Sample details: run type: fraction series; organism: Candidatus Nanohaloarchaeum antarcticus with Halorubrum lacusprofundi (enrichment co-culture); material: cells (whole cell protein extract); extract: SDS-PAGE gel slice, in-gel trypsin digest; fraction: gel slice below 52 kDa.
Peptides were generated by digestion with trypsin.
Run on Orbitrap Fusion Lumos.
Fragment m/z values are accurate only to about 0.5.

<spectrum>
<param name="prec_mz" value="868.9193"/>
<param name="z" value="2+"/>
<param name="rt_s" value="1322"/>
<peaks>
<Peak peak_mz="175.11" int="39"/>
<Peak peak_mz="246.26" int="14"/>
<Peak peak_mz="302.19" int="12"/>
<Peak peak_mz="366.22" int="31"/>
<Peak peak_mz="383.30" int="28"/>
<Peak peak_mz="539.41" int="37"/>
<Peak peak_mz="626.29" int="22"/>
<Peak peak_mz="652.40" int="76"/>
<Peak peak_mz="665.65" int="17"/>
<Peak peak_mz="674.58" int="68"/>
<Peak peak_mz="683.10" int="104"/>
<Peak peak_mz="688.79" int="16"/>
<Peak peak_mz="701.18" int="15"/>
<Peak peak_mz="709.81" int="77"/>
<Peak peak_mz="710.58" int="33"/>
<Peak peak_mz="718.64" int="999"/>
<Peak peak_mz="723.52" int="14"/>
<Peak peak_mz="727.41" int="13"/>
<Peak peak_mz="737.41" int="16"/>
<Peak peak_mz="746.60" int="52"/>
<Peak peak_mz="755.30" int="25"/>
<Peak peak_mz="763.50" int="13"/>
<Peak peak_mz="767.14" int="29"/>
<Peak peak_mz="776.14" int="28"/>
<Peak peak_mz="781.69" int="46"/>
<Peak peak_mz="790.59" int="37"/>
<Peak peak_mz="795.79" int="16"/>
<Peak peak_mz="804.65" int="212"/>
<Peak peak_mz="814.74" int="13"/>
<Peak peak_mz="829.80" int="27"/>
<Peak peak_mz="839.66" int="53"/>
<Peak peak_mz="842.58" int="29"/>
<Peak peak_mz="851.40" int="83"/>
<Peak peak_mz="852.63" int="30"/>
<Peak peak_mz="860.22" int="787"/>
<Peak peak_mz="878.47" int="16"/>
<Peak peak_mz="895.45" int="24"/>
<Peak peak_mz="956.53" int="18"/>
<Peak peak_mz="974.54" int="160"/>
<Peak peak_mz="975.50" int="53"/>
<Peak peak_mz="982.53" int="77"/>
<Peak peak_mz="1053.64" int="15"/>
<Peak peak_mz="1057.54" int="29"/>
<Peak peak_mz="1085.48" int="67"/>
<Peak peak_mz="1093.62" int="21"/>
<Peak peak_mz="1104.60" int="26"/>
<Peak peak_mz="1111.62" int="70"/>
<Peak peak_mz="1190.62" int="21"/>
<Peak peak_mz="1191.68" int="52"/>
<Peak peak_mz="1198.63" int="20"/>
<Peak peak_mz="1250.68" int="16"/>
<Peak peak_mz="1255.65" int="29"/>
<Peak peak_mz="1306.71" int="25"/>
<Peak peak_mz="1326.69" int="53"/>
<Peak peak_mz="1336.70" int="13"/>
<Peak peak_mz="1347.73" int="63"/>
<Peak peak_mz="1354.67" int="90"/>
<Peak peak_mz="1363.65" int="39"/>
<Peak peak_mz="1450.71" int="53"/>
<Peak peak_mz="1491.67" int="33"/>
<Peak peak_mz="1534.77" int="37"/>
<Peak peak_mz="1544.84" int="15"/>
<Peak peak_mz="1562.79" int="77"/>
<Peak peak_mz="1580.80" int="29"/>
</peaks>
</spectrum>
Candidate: EGDAPRESNEIGVHAR
Chance of being right: 99%
Molecular formula: C70H113N25O27
Intensity explained: 73%
Cleavages seen: 14 of 15
Annotated peaks: 175.11 y1+, 246.26 y2+, 302.19 b3+, 366.22 y3-NH3+, 383.30 y3+, 539.41 y5+, 626.29 b6+, 652.40 y6+, 683.10 y12++, 718.64 y13++, 737.41 b7-H2O+, 755.30 b7+, 763.50 y7-H2O+, 776.14 y14++, 804.65 y15++, 860.22 precursor-H2O++, 895.45 y8+, 956.53 b9+, 982.53 y9+, 1057.54 a10+, 1085.48 b10+, 1093.62 y10-H2O+, 1111.62 y10+, 1198.63 b11+, 1250.68 y11-NH3+, 1255.65 b12+, 1326.69 a13+, 1336.70 b13-H2O+, 1347.73 y12-NH3+, 1354.67 b13+, 1491.67 b14+, 1534.77 a15+, 1562.79 b15+